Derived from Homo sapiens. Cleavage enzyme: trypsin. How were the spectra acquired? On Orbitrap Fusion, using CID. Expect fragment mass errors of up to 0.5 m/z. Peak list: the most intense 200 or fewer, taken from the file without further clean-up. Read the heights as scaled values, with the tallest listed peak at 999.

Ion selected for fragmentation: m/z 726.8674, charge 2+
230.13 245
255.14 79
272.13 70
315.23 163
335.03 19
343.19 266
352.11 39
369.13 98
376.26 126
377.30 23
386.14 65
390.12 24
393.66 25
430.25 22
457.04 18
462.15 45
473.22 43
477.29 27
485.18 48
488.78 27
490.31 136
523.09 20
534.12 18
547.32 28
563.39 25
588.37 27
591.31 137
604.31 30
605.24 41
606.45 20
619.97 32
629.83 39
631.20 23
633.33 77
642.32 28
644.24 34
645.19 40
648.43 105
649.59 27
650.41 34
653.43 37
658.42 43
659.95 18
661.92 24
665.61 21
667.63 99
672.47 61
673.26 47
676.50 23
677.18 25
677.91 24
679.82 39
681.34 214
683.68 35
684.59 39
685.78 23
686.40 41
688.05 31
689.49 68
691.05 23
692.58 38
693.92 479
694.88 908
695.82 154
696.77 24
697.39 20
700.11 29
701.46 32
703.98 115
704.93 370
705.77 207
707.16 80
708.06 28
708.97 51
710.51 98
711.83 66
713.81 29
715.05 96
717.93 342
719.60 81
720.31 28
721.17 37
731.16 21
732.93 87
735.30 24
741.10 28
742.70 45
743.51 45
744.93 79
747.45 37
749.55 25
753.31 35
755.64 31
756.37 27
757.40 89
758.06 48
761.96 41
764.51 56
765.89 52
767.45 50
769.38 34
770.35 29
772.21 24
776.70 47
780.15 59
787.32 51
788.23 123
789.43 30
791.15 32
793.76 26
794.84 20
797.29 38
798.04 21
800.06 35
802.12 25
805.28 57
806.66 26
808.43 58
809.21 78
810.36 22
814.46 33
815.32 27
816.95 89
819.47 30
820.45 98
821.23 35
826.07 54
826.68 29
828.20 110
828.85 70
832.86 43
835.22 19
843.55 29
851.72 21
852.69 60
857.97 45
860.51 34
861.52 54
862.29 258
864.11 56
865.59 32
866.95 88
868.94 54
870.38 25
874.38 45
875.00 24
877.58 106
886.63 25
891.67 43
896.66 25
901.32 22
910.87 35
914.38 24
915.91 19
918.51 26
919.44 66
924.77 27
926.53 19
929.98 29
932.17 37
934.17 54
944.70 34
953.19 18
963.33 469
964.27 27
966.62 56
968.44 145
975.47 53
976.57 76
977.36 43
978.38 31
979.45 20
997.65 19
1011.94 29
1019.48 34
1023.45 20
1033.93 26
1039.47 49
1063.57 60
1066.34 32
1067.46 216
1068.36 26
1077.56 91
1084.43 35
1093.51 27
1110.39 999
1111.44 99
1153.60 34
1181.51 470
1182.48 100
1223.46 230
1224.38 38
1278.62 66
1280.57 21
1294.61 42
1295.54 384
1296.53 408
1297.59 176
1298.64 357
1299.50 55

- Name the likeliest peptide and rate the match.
  1. (+229.16)-LFTGC(+57.02)C(+57.02)VNPR | 0.99

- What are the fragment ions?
  272.13 = y2 +PR, 386.14 = y3 +N, 485.18 = y4 +V, 805.28 = y6 +C(+57.02)C(+57.02), 862.29 = y7 +G, 963.33 = y8 +T, 1110.39 = y9 +F, 343.19 = b1 +(+229.16)-L, 490.31 = b2 +F, 591.31 = b3 +T, 648.43 = b4 +G, 808.43 = b5 +C(+57.02), 968.44 = b6 +C(+57.02), 1067.46 = b7 +V, 1181.51 = b8 +N, 1278.62 = b9 +P, 255.14 = y2-NH3, 369.13 = y3-NH3, 788.23 = y6-NH3, 315.23 = a1, 717.93 = prec-H2O++, 649.59 = b4 isotope, 789.43 = y6-NH3 isotope, 964.27 = y8 isotope, 1068.36 = b7 isotope, 1111.44 = y9 isotope, 1182.48 = b8 isotope

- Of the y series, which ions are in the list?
  y2, y3, y4, y6, y7, y8 and y9.